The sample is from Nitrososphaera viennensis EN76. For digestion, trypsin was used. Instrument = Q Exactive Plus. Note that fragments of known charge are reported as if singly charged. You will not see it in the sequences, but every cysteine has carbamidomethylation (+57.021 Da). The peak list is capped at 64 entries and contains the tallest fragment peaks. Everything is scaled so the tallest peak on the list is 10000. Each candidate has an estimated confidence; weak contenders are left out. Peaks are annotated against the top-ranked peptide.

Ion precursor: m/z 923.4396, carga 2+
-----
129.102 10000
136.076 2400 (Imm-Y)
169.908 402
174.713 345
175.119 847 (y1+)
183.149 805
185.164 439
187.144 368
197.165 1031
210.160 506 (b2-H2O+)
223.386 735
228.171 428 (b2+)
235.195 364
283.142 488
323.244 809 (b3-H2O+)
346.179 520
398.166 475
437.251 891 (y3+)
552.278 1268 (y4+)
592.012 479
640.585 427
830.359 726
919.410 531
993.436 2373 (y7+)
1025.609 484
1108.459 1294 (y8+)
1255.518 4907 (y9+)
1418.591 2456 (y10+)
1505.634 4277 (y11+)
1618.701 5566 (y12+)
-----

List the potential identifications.
KVLSYFDYYDDVYR (prob. 99%)